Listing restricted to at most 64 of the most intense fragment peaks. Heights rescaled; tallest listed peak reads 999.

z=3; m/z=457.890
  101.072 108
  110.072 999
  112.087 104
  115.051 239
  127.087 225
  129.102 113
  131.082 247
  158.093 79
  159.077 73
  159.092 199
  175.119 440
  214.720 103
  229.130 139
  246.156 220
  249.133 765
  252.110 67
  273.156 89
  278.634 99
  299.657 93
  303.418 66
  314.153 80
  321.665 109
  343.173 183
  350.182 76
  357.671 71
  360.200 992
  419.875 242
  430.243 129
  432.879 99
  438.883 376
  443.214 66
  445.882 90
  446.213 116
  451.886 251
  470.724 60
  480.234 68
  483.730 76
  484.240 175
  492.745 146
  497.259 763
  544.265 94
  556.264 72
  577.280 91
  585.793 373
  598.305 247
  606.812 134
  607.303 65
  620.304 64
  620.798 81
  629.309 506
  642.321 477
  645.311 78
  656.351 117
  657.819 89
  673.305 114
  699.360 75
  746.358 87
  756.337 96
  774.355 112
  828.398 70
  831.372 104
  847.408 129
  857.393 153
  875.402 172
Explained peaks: 110.072 is immonium H; 112.087 is immonium R-17; 115.051 is b2; 158.093 is y1-17; 159.092 is immonium W; 175.119 is y1; 229.130 is y2-17; 246.156 is y2; 249.133 is y4^2; 252.110 is int HN; 299.657 is y5^2; 343.173 is y3-17; 350.182 is y6^2; 360.200 is y3; 419.875 is y10^3; 438.883 is y11^3; 451.886 is precursor-18^3; 480.234 is y4-17; 484.240 is y8-17^2; 497.259 is y4; 544.265 is b5; 577.280 is y9-17^2; 585.793 is y9^2; 598.305 is y5; 620.304 is y10-18^2; 620.798 is y10-17^2; 629.309 is y10^2; 645.311 is a6; 657.819 is y11^2; 673.305 is b6; 699.360 is y6; 746.358 is a7; 756.337 is b7-18; 774.355 is b7; 828.398 is y7; 847.408 is a8; 857.393 is b8-18; 875.402 is b8
Best match: GGSWRETTHNAR
Conf.: 99%
Not ruled out: nothing close
Modifications: none | Formula: C56H86N22O19 | Monoisotopic mass: 1370.6440 Da | Matched intensity: 74% | Protein: Sulfatase-modifying factor enzyme-like domain-containing protein (NITINOP_3342, A0A0S4KYG3) | Taxon: Candidatus Nitrospira

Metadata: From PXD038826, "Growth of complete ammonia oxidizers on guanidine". Species sampled: Candidatus Nitrospira inopinata. Digestion: trypsin. Spectra were recorded on Q Exactive HF using HCD fragmentation.